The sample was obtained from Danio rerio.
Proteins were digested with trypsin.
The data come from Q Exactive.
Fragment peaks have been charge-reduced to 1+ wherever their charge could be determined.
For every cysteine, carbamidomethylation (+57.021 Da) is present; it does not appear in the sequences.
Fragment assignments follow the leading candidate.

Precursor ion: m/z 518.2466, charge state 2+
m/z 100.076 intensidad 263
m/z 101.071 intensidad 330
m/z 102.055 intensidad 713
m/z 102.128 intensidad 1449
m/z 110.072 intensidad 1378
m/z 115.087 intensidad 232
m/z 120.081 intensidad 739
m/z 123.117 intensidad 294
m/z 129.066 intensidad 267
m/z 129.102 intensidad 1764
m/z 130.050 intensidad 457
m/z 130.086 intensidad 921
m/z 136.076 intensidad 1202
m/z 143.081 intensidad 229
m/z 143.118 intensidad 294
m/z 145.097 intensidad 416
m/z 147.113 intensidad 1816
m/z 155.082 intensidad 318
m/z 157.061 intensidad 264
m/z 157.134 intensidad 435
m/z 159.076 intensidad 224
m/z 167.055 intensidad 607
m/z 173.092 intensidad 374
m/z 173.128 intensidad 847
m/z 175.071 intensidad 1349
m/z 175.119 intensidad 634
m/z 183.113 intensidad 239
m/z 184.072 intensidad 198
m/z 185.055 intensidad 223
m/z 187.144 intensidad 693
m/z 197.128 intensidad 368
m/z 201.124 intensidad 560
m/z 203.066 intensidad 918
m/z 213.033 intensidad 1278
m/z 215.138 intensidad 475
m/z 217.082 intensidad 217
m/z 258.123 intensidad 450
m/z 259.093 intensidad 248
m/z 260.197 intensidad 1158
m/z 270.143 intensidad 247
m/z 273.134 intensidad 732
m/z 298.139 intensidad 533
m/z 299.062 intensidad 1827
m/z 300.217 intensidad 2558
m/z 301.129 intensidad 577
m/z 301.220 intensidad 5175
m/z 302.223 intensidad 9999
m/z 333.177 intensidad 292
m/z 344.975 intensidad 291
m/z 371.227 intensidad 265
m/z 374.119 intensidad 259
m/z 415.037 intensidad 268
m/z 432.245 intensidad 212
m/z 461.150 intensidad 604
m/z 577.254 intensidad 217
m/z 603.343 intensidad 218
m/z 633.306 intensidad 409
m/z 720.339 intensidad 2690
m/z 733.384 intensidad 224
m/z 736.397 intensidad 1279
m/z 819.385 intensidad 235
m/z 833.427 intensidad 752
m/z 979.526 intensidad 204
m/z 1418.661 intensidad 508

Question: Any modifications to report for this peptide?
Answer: No, none to report.

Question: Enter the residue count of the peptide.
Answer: 9 amino acid residues.

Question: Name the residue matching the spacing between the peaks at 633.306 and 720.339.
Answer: The step is 87.033; serine (S) has residue mass 87.032 and matches it.

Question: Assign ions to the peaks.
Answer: [(720.34, "y6"), (147.11, "y1"), (129.10, "y1-H2O"), (175.07, "a2"), (260.20, "y2"), (130.09, "y1-NH3"), (203.07, "b2"), (833.43, "y7"), (102.06, "imm E"), (298.14, "b3-H2O"), (633.31, "y5"), (371.23, "y3-H2O"), (185.06, "b2-H2O")]

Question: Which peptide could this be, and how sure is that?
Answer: DSLSDEEIK
Conf.: 0.99

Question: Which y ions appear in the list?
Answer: y1, y2, y5, y6 and y7.

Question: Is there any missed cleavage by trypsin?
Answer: No missed sites.